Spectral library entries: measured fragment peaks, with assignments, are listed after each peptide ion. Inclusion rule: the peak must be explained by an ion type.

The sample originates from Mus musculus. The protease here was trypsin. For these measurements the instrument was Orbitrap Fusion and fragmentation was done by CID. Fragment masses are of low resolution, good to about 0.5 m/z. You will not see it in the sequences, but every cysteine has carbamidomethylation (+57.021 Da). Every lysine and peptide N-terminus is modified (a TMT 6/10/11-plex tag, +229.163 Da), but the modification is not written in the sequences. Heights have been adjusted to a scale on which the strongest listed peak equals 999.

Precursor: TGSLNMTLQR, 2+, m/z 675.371
388.37, 86 (b2) / 588.56, 124 (b4) / 648.34, 96 (y5) / 666.49, 999 (parent-H2O++) / 702.40, 114 (b5) /
833.61, 116 (b6) / 916.53, 114 (b7-H2O) / 934.70, 283 (b7) / 1019.60, 344 (y9) / 1047.60, 208 (b8) /
1175.84, 189 (b9)
Confidence: near certain

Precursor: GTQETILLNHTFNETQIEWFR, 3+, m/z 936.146
508.40, 687 (y3) / 637.40, 298 (y4) / 669.18, 489 (b10++) / 710.51, 444 (b11-H2O++) / 719.87, 380 (b11++) /
795.54, 337 (y12-H2O++) / 918.27, 494 (y14++) / 972.74, 561 (b7) / 979.61, 510 (y7) / 1085.80, 834 (b8 or b17++) /
1150.25, 266 (b18++) / 1199.84, 918 (b9) / 1222.73, 564 (y9) / 1369.90, 999 (y10) / 1470.94, 634 (y11)
Confidence: near certain